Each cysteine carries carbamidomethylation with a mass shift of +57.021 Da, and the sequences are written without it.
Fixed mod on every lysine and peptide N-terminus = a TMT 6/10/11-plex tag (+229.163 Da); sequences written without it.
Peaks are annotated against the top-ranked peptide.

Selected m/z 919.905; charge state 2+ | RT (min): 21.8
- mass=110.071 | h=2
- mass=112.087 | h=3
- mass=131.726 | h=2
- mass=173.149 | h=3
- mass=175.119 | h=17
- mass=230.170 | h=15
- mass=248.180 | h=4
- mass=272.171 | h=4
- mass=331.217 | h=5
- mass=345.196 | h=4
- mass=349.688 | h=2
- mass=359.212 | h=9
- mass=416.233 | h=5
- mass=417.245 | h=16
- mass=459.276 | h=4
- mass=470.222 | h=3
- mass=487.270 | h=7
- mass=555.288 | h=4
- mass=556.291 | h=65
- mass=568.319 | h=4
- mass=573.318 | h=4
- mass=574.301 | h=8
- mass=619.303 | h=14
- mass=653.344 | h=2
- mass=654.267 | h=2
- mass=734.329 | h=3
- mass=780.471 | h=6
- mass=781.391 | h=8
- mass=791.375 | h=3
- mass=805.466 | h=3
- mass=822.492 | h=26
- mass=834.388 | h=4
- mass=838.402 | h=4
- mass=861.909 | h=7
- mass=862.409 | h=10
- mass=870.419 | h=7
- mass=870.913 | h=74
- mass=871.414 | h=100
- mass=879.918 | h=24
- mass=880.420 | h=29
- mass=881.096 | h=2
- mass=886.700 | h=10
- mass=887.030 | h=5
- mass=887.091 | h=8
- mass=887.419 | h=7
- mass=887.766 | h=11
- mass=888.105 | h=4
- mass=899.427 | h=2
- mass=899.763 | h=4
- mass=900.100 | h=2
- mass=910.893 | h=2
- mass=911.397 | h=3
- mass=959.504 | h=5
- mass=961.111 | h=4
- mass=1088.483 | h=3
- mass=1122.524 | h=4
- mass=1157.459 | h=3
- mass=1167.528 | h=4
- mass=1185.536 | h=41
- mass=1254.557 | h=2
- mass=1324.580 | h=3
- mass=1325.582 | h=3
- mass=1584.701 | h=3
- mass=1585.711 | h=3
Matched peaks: 175.119 y1 +R; 417.245 y3 +LE; 619.303 y5 +SD; 734.329 y6 +D; 1088.483 y9 +PQE; 1185.536 y10 +P; 359.212 b1 +E; 416.233 b2 +G; 487.270 b3 +A; 654.267 b4 +S[Phospho]; 1167.528 y10-H2O; 1254.557 y11-H3PO4; 1325.582 y12-H3PO4; 556.291 b4-H3PO4; 653.344 b5-H3PO4; 1122.524 b9-H3PO4; 1324.580 b11-H3PO4; 331.217 a1; 459.276 a3; 870.913 prec-H3PO4++; 910.893 prec-H2O++; 911.397 prec-NH3++; 112.087 imm. R-NH3; 230.170 intact tag; 871.414 prec-H3PO4++ isotope
Interpretation: EGAS[Phospho]PPQEDSDLER
Probability: 99%
PTMs: phosphorylation on S4
Chemical formula: C69[13C]4H117N19[15N]O33P
Monoisotopic mass: 1837.7934 Da
Bonds covered: 9 of 13
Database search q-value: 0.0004
Protein: Dynein, cytoplasmic 1, intermediate chain 2a-like isoform X1 (dync1i2b, A0A8M3B334)
Organism: Danio rerio
Residues the ladder does not order: P6-E8, S10-D11, L12-E13

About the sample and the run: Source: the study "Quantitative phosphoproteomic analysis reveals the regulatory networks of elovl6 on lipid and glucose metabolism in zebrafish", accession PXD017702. Material from Danio rerio was analysed. Conditions of this sample: material: liver; extract: IMAC phosphopeptide enrichment; tmt mix: wild type and elovl6 knockout livers. Cleaved with trypsin. Mass spectrometer: Q Exactive Plus. Fragmentation method: HCD.